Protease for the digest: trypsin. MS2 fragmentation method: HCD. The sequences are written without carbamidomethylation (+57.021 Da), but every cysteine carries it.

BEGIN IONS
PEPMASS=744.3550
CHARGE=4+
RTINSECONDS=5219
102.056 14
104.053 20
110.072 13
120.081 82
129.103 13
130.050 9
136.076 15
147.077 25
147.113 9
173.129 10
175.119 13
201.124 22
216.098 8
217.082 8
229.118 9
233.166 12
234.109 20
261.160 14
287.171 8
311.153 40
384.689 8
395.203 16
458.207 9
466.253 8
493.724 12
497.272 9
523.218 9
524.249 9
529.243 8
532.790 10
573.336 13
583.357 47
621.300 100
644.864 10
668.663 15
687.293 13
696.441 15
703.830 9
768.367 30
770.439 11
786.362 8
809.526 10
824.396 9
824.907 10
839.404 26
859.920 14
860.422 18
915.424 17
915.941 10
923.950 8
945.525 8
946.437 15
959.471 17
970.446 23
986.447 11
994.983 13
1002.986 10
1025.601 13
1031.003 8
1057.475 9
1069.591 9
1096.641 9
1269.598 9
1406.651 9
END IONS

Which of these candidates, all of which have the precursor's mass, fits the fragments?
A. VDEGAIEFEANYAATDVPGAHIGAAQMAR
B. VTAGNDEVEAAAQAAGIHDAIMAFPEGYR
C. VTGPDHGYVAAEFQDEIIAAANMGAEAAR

B - VTAGNDEVEAAAQAAGIHDAIMAFPEGYR.

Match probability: 99%
Peak labels:
imm E: 102.056
imm M: 104.053
imm H: 110.072
imm F: 120.081
imm Y: 136.076
a2: 173.129
y1: 175.119
b2: 201.124
internal EV: 229.118
y5²⁺: 311.153
y6²⁺: 384.689
y3: 395.203
y4: 524.249
y5: 621.300
b7: 687.293
y12²⁺: 703.830
y6: 768.367
b8: 786.362
y15²⁺: 824.396
y7: 839.404
y16²⁺: 859.920
y16²⁺ iso1: 860.422
y17²⁺: 923.950
b20²⁺: 946.437
y18²⁺: 959.471
y8: 970.446
b10: 986.447
y19²⁺: 994.983
b21²⁺: 1002.986
b11: 1057.475
y11: 1269.598
y12: 1406.651